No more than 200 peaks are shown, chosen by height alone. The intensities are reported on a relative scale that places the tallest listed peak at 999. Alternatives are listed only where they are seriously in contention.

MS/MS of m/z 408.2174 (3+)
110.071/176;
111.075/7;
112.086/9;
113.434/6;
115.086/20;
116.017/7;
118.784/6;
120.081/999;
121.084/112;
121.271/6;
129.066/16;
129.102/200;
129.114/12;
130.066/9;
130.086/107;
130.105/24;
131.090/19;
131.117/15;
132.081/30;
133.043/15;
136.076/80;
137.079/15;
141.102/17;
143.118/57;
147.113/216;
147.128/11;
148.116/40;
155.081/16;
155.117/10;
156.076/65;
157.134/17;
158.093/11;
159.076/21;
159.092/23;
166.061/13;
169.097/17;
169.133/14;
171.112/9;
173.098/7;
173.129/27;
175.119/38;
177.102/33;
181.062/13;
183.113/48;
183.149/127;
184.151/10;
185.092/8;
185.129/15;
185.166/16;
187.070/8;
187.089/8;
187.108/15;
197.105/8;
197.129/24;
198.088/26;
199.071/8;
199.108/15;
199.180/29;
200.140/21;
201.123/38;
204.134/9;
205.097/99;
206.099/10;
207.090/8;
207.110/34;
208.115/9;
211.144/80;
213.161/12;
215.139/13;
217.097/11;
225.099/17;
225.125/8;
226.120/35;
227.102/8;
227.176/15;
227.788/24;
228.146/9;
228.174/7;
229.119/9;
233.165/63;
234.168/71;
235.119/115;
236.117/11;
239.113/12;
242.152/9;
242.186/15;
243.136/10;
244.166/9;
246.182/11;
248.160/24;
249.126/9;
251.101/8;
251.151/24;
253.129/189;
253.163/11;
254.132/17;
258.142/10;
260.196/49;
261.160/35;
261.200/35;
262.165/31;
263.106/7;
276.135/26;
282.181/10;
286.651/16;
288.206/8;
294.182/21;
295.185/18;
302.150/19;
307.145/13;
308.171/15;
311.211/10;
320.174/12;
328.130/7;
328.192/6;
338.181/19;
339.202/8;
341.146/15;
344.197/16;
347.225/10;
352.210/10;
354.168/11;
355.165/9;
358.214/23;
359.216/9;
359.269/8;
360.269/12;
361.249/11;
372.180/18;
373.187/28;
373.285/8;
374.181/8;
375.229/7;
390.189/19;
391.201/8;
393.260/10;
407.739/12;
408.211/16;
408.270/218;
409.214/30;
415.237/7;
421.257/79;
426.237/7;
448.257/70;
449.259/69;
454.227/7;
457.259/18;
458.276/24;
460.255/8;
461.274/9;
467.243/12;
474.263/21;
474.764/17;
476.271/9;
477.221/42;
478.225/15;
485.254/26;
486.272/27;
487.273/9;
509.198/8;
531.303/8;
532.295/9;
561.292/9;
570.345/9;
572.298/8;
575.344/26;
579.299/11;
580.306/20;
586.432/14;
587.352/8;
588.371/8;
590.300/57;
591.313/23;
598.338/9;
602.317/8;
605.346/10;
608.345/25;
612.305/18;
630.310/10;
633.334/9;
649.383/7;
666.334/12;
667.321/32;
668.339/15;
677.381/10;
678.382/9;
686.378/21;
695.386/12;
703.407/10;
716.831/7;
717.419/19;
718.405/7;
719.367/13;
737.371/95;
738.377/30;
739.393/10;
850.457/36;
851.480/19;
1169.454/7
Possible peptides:
1. FGAPLFLSHPH (99%)
Modifications: none | Molecular formula: C60H83N15O13 | Calculated mass: 1221.6295 Da | Explained intensity: 50% | Cleavages seen: 9 of 10 | Protein: Scavenger receptor class B member 1 (Scarb1, Q61009) | Residues: 336-346 | Species: Mus musculus | Residues the ladder does not order: F1-G2
Peak assignments: 110.071 (immonium H), 111.075 (immonium H 13C), 120.081 (immonium F), 121.084 (immonium F 13C), 129.066 (internal GA), 141.102 (internal AP-CO), 156.076 (y1), 169.097 (internal AP), 173.129 (internal LS-CO), 177.102 (a2), 183.113 (internal LS-H2O), 183.149 (internal PL-CO), 184.151 (internal PL-CO 13C), 187.089 (b2-H2O), 201.123 (internal LS), 205.097 (b2), 206.099 (b2 13C), 211.144 (internal PL), 225.099 (internal SH), 226.120 (internal GAP), 233.165 (internal LF-CO), 235.119 (y2-H2O), 239.113 (y4++), 253.129 (y2), 254.132 (y2 13C), 261.160 (internal LF), 276.135 (b3), 282.181 (internal APL), 286.651 (y5-H2O++), 338.181 (internal LSH), 339.202 (internal GAPL), 358.214 (internal PLF), 359.216 (internal PLF 13C), 372.180 (y3-H2O), 373.187 (b4), 390.189 (y3), 458.276 (a5), 461.274 (internal LFLS), 474.263 (y8++), 474.764 (y8++ 13C), 477.221 (y4), 478.225 (y4 13C), 485.254 (internal FLSH), 486.272 (b5), 487.273 (b5 13C), 572.298 (y5-H2O), 590.300 (y5), 605.346 (a6), 633.334 (b6), 695.386 (internal PLFLSH), 719.367 (y6-H2O), 737.371 (y6), 738.377 (y6 13C), 850.457 (y7)

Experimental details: The sample was taken from Mus musculus. Proteins were proteolysed with trypsin. Recorded with HCD fragmentation (instrument: Orbitrap Exploris 480).